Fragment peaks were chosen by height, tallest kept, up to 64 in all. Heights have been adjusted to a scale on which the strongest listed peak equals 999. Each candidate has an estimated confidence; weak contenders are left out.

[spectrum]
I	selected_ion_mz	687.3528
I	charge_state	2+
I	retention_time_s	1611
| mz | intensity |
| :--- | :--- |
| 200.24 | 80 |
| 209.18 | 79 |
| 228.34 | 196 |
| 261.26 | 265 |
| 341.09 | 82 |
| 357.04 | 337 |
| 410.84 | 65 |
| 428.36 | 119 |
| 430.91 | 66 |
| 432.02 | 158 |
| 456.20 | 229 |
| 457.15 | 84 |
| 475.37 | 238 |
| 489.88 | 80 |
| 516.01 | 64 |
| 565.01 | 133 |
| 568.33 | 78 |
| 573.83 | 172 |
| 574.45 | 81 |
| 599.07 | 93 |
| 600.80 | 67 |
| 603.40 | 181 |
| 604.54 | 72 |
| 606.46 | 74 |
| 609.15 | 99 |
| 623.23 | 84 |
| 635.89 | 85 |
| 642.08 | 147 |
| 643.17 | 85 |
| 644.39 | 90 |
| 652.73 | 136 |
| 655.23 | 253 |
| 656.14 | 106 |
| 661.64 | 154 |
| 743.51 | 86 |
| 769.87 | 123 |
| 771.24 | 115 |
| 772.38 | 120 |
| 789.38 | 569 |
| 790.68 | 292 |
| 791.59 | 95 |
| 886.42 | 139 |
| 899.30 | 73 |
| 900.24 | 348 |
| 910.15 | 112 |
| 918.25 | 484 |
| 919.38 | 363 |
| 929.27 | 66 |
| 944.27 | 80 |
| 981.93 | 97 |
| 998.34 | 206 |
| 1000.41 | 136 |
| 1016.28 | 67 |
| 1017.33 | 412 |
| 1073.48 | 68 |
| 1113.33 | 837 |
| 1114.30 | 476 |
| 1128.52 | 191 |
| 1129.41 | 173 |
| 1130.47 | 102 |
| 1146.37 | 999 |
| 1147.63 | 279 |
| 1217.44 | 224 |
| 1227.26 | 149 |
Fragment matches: 261.26 y2, 357.04 b3, 456.20 b4, 457.15 b4+i, 573.83 y10(2+), 603.40 y5, 604.54 y5+i, 609.15 y11(2+), 642.08 b6, 771.24 b7, 789.38 y7, 899.30 b8, 918.25 y8, 919.38 y8+i, 998.34 b9, 1000.41 y9-NH3, 1017.33 y9, 1113.33 b10, 1114.30 b10+i, 1146.37 y10, 1217.44 y11, 1227.26 b11
Sequences that fit:
- [Carbamidomethyl]-VAEVEGEKVDNK, very likely, 85%
Modifications: carbamidomethylation on the N-terminus; Molecular formula: C57H96N16O23; Calculated mass: 1372.6834 Da; Intensity explained: 56%; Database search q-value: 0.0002; Protein match: Mitochondrial proton/calcium exchanger protein (Letm1, Q9Z2I0); Location: 451-462; Measured neutral mass: 1372.691 Da; Order not shown by the fragments: none

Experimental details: Species sampled: Mus musculus. Experimental condition: material: heart ventricle lysate. Protease for the digest: trypsin. Peptides were fragmented with CID and the spectra were recorded on LTQ Orbitrap Discovery. Fragment tolerance: 0.5 m/z.